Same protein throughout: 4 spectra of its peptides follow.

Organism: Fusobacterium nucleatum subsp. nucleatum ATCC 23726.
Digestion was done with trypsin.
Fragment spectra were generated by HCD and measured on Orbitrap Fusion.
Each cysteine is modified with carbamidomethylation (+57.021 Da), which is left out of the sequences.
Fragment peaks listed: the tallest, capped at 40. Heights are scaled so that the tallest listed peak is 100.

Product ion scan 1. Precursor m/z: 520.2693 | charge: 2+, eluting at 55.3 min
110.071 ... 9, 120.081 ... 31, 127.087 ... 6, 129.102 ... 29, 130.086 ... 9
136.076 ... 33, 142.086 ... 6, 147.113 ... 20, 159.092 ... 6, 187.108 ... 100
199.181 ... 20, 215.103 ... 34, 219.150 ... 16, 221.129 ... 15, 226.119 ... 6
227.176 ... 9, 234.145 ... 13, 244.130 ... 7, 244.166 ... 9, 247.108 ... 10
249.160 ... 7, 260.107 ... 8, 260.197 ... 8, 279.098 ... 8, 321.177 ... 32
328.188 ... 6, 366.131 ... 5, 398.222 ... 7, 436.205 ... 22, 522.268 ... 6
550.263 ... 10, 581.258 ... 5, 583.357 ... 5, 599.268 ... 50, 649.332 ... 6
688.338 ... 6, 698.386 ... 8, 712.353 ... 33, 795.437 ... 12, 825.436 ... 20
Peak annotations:
y1 +K: 147.113
y2 +S: 234.145
y3 +S: 321.177
y4 +D: 436.205
y5 +Y: 599.268
y6 +I: 712.353
y7 +I: 825.436
b2 +DV: 215.103
b3 +I: 328.188
y1-H2O: 129.102
y1-NH3: 130.086
y5-H2O: 581.258
a2: 187.108
internal II-CO: 199.181
internal II: 227.176
internal YD: 279.098
internal YDS: 366.131
Imm-Y: 136.076
Top hit: DVIIYDSSK (near certain)

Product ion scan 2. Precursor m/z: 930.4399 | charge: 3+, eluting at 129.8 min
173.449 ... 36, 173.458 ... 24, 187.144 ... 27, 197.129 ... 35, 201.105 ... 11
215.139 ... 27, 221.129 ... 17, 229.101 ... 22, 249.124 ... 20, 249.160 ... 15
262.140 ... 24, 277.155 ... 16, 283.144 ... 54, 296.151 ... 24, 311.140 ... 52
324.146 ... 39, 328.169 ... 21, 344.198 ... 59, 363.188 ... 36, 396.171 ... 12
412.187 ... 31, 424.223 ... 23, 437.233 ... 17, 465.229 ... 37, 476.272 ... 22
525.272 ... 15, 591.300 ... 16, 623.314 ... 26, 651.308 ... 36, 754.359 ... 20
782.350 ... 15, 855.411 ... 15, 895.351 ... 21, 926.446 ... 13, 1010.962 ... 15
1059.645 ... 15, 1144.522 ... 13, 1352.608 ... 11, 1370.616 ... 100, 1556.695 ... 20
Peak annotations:
y2 +DK: 262.140
y3 +T: 363.188
y4 +I: 476.272
y5 +D: 591.300
y5++: 296.151
y6 +Y: 754.359
y7 +T: 855.411
y8 +A: 926.446
y10 +SM: 1144.522
y12 +PE: 1370.616
y13 +W: 1556.695
y17++: 1010.962
b2 +LT: 215.139
b4 +FY: 525.272
y12-H2O: 1352.608
b2-H2O: 197.129
b3-H2O: 344.198
a2: 187.144
internal MP-CO: 201.105
internal TF-CO: 221.129
internal MP: 229.101
internal TF: 249.124
internal YL-CO: 249.160
internal YL: 277.155
internal FY-CO: 283.144
internal FY: 311.140
internal HW: 324.146
internal PMV: 328.169
internal TFY: 412.187
internal FYL: 424.223
internal PMVH: 465.229
internal PMVHW: 651.308
Top hit: LTFYLMPMVHWPESMATYDITDK (near certain)

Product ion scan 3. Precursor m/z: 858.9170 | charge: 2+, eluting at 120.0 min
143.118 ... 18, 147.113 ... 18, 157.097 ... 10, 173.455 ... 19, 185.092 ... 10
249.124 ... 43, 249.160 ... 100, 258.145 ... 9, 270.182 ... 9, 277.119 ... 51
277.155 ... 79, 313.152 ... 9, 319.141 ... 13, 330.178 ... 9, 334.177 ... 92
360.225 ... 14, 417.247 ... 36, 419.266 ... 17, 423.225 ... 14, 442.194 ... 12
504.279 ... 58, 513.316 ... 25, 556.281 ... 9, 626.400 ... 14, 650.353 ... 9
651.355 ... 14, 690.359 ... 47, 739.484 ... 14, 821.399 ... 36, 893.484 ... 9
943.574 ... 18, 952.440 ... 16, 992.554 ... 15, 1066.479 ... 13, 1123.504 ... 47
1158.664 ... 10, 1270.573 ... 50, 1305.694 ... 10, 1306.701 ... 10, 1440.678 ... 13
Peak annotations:
y1 +K: 147.113
y4 +GGV: 360.225
y5 +G: 417.247
y6 +S: 504.279
y7 +W: 690.359
y8 +M: 821.399
y9 +M: 952.440
y10 +N: 1066.479
y11 +G: 1123.504
y12 +F: 1270.573
y14 +GI: 1440.678
b2 +YL: 277.155
b3 +G: 334.177
b6 +IFG: 651.355
a2: 249.160
internal GV: 157.097
internal FGN: 319.141
Top hit: YLGIFGNMMWSGGGVK (near certain)

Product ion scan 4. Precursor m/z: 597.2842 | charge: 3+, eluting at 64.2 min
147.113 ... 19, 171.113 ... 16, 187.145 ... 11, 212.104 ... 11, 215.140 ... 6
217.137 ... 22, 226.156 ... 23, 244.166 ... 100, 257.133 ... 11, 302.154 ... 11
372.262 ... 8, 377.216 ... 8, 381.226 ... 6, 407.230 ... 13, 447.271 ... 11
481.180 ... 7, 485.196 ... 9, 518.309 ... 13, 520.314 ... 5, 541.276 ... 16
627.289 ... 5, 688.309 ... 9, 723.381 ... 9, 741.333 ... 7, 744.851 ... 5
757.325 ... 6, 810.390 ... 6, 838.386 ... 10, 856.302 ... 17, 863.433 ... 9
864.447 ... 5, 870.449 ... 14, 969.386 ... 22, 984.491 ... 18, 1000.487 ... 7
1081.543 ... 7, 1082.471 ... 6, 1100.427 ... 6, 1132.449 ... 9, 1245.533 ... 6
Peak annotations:
y1 +K: 147.113
y2 +P: 244.166
y3 +Y: 407.230
y4 +I: 520.314
y7 +NND: 863.433
y8 +H: 1000.487
y12++: 688.309
y13++ +L: 744.851
b2 +GL: 171.113
b3 +M: 302.154
y2-H2O: 226.156
b6-H2O: 541.276
internal HNND: 481.180
Top hit: GLMLGSCAHNNDIYPK (near certain)
Probably mixed in: IPNFDNLHPK/2 at m/z 597.82, with y3 381.226, y6 723.381, y7 870.449, y8 984.491, y9 1081.543

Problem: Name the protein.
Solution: Metallo-beta-lactamase domain protein (fprA, D5RFV7).

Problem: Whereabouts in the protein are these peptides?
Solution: LTFYLMPMVHWPESMATYDITDK (139-161), DVIIYDSSK (284-292), GLMLGSCAHNNDIYPK (307-322), YLGIFGNMMWSGGGVK (339-354).

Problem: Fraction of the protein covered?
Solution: Covered: 64 of 403 residues = 16%.